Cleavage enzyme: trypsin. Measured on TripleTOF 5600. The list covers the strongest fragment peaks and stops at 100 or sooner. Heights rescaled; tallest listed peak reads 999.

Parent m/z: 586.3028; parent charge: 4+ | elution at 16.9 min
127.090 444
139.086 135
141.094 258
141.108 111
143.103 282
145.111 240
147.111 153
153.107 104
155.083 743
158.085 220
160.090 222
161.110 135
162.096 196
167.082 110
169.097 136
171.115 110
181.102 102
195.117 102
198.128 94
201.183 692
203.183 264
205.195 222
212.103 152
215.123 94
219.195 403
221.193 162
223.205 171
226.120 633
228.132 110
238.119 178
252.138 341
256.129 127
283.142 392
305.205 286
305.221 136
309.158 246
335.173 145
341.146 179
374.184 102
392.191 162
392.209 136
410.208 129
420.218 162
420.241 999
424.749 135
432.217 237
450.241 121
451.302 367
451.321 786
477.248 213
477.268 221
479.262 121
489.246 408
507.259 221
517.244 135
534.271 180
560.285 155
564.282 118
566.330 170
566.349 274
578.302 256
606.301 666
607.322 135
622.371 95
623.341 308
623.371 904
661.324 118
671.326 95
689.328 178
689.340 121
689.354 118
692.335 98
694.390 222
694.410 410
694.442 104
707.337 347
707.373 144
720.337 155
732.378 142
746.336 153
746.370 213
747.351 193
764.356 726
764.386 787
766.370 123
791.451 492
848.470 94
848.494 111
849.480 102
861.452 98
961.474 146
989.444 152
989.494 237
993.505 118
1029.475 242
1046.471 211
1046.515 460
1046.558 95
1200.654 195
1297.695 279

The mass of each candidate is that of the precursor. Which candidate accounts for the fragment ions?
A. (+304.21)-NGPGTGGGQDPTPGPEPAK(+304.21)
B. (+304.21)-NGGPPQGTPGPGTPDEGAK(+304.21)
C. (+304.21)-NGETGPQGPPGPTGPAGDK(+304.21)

Candidate C: (+304.21)-NGETGPQGPPGPTGPAGDK(+304.21).

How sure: 90%
Fragment assignments: 623.37 [y3], 451.32 [y1], 791.45 [y5], 694.41 [y4], 1297.70 [y11], 566.35 [y2], 746.37 [b5-NH3], 1200.65 [y10], 424.75 [y6^2+], 689.34 [b4-NH3], 849.48 [y6 iso1], 1046.56 [y8], 848.47 [y6]